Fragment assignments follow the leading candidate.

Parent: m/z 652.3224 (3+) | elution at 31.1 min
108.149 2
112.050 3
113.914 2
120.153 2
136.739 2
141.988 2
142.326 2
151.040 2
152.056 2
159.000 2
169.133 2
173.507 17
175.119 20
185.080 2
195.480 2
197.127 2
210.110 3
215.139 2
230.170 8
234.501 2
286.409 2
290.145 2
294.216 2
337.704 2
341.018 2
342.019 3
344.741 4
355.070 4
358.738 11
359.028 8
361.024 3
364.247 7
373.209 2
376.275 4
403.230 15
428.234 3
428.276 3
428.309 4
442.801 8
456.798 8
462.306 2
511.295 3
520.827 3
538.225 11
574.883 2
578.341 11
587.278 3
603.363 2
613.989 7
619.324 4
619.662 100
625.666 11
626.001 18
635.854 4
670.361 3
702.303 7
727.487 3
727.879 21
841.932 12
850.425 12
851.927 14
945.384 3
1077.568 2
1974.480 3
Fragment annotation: {"y1 +R": 175.12, "y2 +D": 290.15, "y3 +L": 403.23, "b1++ +[+229.1629]-K[+229.1629]": 294.22, "b2++ +E": 358.74, "b4++ +PV": 456.80, "b5++ +Q": 520.83, "b6++ +D": 578.34, "b7++ +D": 635.85, "y5-H3PO4": 587.28, "y6-H3PO4": 702.30, "y8-H3PO4": 945.38, "b8-H3PO4++": 670.36, "b9-H3PO4++": 727.88, "b11-H3PO4++": 841.93, "precursor-H3PO4+++": 619.66, "internal-PV-CO": 169.13, "internal-PV": 197.13, "tag ion": 230.17}
Best candidate: [+229.1629]-K[+229.1629]EPVQDDS[+79.9663]DLDR
Certainty: firm, 99%
Mods: a TMT 6/10/11-plex tag on the N-terminus, a TMT 6/10/11-plex tag on K1 and phosphorylation on S8
Formula: C73[13C]8H134N19[15N]2O32P
Error: +0.2 ppm
Bonds covered: 9 of 11
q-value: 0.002
Protein: Cytoplasmic dynein 1 intermediate chain 1 (DYNC1I1, O14576)

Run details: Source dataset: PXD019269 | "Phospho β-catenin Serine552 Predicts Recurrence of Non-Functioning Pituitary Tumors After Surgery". The origin of the sample is Homo sapiens. Sample details: material: pituitary tumour tissue; clinical group: non-functioning pituitary tumour; extract: TiO2 phosphopeptide enrichment; tmt channels: non-invasive/non-recurrent (126), invasive (127, 129), recurrent (130); fraction: bRPLC fraction 1. Proteins were subjected to digestion with trypsin. MS2 spectra: HCD, acquired on LTQ Orbitrap.